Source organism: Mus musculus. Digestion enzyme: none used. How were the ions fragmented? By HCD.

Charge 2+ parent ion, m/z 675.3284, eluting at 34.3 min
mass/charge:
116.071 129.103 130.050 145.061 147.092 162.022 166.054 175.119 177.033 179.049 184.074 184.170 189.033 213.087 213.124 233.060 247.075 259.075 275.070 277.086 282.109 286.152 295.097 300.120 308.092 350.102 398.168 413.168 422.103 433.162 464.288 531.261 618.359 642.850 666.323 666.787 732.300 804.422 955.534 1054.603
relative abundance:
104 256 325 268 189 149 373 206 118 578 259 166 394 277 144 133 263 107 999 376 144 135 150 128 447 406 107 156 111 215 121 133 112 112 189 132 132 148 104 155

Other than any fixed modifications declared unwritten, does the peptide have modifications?
Affirmative: acetylation on the N-terminus.

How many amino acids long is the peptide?
The peptide is 11 residues long.

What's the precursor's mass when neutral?
A neutral mass of 1348.642 Da follows from (m/z − 1.00728) × 2.

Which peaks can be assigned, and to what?
b1 at 130.05, y1 at 175.12, b2 at 286.15, b3-NH3 at 398.17, y5 at 618.36, prec-H2O++ at 666.32, b6 at 732.30, y7 at 804.42

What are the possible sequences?
(ac)-SREMGELTQTR
Reliability: 0.99

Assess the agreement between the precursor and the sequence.
The expected m/z is 675.3275, making the error +1.3 ppm.